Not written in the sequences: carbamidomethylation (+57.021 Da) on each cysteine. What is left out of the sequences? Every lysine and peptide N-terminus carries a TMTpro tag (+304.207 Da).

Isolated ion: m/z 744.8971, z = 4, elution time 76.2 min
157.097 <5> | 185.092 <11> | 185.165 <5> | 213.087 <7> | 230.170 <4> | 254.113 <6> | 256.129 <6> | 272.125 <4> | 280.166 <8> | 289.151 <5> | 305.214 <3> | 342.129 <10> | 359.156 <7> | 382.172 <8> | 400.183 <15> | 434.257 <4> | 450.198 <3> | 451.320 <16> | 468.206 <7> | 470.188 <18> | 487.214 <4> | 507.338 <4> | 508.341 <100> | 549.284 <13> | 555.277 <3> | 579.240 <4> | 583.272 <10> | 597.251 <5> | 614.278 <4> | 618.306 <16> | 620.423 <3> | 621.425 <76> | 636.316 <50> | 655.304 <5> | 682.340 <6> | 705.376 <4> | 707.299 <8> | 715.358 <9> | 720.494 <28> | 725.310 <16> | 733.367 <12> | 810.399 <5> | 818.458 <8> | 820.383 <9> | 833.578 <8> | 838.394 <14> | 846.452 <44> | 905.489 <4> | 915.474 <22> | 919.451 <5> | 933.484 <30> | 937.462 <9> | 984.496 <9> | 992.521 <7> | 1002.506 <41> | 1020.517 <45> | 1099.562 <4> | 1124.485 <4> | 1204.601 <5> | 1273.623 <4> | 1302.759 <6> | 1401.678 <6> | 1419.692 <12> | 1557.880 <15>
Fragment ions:
mz,ion
451.320,y1 +K
508.341,y2 +G
621.425,y3 +L
720.494,y4 +V
833.578,y5 +L
1302.759,y9
1557.880,y12 +PGT
434.257,b1 +E
549.284,b2 +D
636.316,b3 +S
733.367,b4 +P
846.452,b5 +L
933.484,b6 +S
1020.517,b7 +S
1204.601,b9 +PS
1419.692,b11 +SQ
618.306,b3-H2O
715.358,b4-H2O
915.474,b6-H2O
1002.506,b7-H2O
1099.562,b8-H2O
1273.623,b10-H2O
1401.678,b11-H2O
705.376,a4
818.458,a5
905.489,a6
992.521,a7
157.097,internal SP-CO
185.092,internal SP
213.087,internal PD
254.113,internal SSP-H2O
256.129,internal PGT
272.125,internal SSP
342.129,internal PDE
359.156,internal SSPS
400.183,internal PSSQ
468.206,internal PGTPD
470.188,internal PDEQ
583.272,internal PDEQL
597.251,internal PGTPDE
682.340,internal PDEQLV
305.214,cleaved tag
ID: EDSPLSSPSSQPGTPDEQLVLGK, 99%
Modified residues: only the fixed ones; Chemical formula: C116[13C]14H212N28[15N]4O46; Calculated monoisotopic mass: 2975.5585 Da; Share of listed intensity explained: 83%; From protein: Ermin (Ermn, Q5RJL0); Location: 222-244; Protein's organism: Rattus norvegicus; Observed mass: 2975.559 Da; Order not shown by the fragments: P8-S9, S10-Q11, P12-T14, P15-Q18

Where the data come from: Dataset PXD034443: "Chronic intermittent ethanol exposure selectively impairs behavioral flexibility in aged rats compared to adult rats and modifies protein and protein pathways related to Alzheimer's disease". Source species: Rattus norvegicus. The sample: material: hippocampus; time: young adult (8 weeks old at start); tmt mix: ethanol gavage and water gavage rats; fraction: 16. Proteins were subjected to digestion with trypsin. Instrument of acquisition: Q Exactive HF.